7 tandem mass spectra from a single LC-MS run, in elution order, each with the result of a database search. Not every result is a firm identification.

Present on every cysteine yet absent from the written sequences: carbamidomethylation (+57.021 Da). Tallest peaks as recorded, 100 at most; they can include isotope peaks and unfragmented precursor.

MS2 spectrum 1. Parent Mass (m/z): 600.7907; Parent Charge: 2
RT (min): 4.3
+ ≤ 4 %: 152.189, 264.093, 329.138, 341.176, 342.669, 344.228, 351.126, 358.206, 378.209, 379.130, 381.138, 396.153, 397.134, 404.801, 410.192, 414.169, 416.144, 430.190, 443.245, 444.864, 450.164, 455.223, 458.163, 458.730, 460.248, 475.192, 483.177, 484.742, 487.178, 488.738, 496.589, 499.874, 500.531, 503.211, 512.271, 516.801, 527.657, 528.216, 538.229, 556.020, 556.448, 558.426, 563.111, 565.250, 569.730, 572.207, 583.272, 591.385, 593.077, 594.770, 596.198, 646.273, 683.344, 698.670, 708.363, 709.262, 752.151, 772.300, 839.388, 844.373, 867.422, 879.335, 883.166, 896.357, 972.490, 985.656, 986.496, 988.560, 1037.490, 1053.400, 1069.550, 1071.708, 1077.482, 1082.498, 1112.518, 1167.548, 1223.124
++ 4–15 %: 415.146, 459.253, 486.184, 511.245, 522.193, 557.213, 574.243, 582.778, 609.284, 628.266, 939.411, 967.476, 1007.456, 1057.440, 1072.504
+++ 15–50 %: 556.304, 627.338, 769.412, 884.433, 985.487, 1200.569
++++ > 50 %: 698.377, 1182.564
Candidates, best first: not identified

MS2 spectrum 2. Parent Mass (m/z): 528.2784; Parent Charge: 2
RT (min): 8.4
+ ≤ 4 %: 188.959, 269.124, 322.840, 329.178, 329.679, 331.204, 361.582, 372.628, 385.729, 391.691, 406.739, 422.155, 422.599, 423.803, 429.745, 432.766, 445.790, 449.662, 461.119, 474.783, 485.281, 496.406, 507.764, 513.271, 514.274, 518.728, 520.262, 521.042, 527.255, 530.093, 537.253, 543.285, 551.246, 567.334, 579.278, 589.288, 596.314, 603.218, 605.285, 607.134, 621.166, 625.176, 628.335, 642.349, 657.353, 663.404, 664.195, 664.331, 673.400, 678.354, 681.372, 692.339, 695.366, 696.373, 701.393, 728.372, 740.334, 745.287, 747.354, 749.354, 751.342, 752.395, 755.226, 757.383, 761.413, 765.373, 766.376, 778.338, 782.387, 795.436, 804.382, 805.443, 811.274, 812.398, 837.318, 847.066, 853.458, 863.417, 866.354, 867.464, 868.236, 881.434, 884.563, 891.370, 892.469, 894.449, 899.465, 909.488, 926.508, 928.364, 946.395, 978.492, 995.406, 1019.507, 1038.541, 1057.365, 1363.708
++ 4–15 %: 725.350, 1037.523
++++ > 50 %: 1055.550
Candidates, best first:
- ENIRPDGVR (fairly high)
Calculated mass: 1054.5520 Da
Peak assignments: 331.204 y3 | 543.285 y5 | 406.739 y7++ | 926.508 y8 | 513.271 b4 | 725.350 b6 | 782.387 b7 | 391.691 b7++ | 881.434 b8 | 681.372 y6-H2O | 795.436 y7-NH3 | 909.488 y8-NH3 | 329.178 a3 | 485.281 a4 | 853.458 a8 | 514.274 b4 isotope

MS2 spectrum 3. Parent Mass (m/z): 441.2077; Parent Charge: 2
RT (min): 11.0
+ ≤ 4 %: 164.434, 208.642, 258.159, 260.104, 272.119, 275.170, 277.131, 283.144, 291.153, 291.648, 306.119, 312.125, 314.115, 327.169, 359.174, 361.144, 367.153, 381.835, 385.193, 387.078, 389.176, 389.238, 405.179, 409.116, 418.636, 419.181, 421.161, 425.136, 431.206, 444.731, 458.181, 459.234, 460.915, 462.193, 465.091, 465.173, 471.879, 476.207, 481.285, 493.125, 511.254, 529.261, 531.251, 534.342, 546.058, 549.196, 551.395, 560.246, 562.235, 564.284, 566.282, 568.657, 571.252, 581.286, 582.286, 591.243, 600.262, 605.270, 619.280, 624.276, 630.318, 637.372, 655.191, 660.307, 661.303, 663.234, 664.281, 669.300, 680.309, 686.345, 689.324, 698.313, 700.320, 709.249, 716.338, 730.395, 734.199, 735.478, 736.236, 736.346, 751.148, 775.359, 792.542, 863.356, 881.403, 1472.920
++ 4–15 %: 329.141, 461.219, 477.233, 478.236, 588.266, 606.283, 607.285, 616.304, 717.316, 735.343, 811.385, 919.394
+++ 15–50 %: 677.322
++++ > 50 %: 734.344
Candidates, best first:
- FGAEAMQK (fairly high)
Calculated mass: 880.4113 Da
Peak assignments: 275.170 y2 | 606.283 y5 | 677.322 y6 | 734.344 y7 | 405.179 b4 | 476.207 b5 | 389.176 y3-NH3 | 459.234 y4-H2O | 588.266 y5-H2O | 660.307 y6-NH3 | 716.338 y7-H2O | 717.316 b7-H2O | 260.104 int. MQ | 272.119 int. AEA | 329.141 int. GAEA | 607.285 y5 isotope | 735.343 y7 isotope | 736.346 y7 2nd isotope

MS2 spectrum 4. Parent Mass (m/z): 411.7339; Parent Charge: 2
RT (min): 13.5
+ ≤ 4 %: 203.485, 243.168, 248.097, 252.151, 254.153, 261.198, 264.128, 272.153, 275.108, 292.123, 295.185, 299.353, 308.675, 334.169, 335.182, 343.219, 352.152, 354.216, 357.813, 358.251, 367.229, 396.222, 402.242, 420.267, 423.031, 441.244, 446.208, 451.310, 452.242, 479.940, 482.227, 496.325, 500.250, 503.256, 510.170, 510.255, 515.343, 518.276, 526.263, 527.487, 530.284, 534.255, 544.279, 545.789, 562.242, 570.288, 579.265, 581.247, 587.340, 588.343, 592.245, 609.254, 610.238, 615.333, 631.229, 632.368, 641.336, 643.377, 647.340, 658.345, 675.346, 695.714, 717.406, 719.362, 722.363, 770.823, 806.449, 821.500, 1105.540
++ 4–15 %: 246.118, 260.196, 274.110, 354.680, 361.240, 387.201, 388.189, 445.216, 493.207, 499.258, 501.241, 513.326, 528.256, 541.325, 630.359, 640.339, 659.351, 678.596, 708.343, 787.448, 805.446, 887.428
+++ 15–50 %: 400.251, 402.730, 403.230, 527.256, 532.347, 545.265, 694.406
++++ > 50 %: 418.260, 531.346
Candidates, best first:
- QYIGTLK (fairly high)
Calculated mass: 821.4647 Da
Peak assignments: 260.196 y2 | 361.240 y3 | 418.260 y4 | 531.346 y5 | 694.406 y6 | 292.123 b2 | 243.168 y2-NH3 | 400.251 y4-H2O | 513.326 y5-H2O | 387.201 b3-H2O | 388.189 b3-NH3 | 545.265 b5-H2O | 658.345 b6-H2O | 264.128 a2 | 402.730 prec-H2O++ | 403.230 prec-NH3++ | 532.347 y5 isotope

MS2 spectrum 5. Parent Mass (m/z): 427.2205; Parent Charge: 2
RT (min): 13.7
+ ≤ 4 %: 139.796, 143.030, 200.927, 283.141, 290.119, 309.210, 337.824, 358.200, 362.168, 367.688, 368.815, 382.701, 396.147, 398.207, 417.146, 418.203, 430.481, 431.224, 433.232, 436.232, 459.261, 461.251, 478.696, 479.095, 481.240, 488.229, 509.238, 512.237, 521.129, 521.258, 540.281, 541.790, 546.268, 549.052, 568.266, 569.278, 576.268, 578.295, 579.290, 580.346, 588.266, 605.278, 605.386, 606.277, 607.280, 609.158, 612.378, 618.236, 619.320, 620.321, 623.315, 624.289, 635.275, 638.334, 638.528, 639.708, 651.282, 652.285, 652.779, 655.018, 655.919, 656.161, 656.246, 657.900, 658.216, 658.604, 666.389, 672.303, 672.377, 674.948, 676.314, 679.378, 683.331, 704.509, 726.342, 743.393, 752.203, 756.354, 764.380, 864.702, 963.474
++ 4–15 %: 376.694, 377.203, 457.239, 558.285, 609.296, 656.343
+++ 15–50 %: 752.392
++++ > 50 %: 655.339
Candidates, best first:
- TPPTYFK (low)
Peak assignments: 457.239 y3 | 558.285 y4 | 655.339 y5 | 752.392 y6 | 540.281 y4-H2O | 362.168 int. PTY | 509.238 int. PTYF

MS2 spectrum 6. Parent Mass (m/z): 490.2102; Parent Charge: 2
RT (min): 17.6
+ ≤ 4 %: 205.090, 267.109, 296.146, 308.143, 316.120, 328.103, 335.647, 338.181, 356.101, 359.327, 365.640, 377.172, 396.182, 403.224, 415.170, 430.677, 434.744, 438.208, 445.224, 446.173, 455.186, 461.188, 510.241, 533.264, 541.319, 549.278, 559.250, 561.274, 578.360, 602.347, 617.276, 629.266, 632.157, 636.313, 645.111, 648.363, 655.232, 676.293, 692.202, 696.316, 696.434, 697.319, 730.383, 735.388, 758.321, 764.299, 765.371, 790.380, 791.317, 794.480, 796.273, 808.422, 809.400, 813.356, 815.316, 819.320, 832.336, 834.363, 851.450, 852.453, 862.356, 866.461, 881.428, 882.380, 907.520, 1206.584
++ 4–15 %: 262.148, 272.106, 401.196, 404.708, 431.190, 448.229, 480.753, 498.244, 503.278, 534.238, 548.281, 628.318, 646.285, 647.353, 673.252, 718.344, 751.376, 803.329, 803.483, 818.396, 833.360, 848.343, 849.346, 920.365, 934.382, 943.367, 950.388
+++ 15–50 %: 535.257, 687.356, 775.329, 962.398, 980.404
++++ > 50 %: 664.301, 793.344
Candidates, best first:
- WEESWSR (fairly high)
Calculated mass: 978.4195 Da
Peak assignments: 262.148 y2 | 448.229 y3 | 535.257 y4 | 664.301 y5 | 793.344 y6 | 646.285 y5-H2O | 775.329 y6-H2O

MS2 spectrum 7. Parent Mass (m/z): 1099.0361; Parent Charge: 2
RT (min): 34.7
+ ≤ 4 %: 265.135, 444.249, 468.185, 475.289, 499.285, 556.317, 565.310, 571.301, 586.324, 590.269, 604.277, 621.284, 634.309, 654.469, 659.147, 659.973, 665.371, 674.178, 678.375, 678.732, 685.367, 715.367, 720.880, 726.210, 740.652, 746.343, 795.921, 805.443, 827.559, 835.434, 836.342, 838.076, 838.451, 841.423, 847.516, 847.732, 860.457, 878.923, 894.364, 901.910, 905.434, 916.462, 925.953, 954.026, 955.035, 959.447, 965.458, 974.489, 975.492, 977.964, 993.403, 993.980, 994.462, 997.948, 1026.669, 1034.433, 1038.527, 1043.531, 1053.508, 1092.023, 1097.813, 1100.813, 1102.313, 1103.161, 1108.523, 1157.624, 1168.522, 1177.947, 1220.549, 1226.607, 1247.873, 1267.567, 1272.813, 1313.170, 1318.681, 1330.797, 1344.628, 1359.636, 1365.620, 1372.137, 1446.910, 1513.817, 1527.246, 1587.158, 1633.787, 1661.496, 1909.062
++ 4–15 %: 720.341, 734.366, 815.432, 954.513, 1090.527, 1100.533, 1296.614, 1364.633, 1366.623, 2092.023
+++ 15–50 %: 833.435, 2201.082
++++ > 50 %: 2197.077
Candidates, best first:
- VITEQYVPVDNTCIFDGVK (fairly high)
Calculated mass: 2196.0773 Da
Peak assignments: 678.375 y6 | 1053.508 y9 | 1168.522 y10 | 1267.567 y11 | 634.309 y11++ | 1364.633 y12 | 571.301 b5 | 734.366 b6 | 833.435 b7 | 815.432 b7-H2O | 805.443 a7 | 1090.527 prec-NH3++ | 2197.077 prec

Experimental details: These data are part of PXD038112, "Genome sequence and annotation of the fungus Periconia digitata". Organism: Periconia digitata. Proteolysis was carried out with trypsin. For these measurements the instrument was timsTOF Pro.